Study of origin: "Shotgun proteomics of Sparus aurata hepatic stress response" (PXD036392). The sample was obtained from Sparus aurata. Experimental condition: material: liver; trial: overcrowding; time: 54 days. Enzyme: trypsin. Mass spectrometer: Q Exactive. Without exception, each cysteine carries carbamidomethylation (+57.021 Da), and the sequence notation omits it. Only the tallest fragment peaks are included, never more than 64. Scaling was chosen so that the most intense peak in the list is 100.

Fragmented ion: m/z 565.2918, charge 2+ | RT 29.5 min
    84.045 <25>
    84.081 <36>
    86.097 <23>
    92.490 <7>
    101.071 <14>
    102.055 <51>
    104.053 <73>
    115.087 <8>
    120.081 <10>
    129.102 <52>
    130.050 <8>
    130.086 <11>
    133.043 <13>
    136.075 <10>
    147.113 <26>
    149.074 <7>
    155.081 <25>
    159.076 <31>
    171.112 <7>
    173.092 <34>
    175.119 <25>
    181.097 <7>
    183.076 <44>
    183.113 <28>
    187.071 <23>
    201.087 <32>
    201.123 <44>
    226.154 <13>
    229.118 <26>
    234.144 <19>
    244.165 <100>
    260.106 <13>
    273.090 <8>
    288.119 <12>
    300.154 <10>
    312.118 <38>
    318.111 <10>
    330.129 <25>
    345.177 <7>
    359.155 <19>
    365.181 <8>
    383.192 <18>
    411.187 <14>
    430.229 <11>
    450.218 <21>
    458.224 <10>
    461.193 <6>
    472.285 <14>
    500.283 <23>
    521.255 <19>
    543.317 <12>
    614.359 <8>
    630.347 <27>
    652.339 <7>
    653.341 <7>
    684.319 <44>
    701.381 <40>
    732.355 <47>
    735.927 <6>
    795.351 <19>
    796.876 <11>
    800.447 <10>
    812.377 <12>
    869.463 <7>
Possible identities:
  EAEVASAEVPK (99%)
Calculated mass: 1128.5663 Da | Precursor error: +2.5 ppm | Share of listed intensity explained: 46% | Cleavages seen: 7 of 10 | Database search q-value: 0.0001 | Source protein: ATPase family AAA domain containing 3A (ATAD3A, A0A671VQ31) | Measured neutral mass: 1128.569 Da | Residues the ladder does not order: E1-A2, A7-V9
Identified fragments: 147.113: y1, 244.165: y2, 543.317: y5, 630.347: y6, 701.381: y7, 800.447: y8, 201.087: b2, 330.129: b3, 129.102: y1-H2O, 130.086: y1-NH3, 226.154: y2-H2O, 183.076: b2-H2O, 312.118: b3-H2O, 411.187: b4-H2O, 102.055: a1, 173.092: a2, 288.119: int(SAE), 300.154: int(AEV), 359.155: int(ASAE), 84.045: E-H2O immonium, 84.081: K-NH3 immonium
Probably co-isolated: DAMQYASESK, charge 2, m/z 565.25; its peaks: 187.071: b2, 234.144: y2, 318.111: b3, 450.218: y4, 521.255: y5, 684.319: y6, 812.377: y7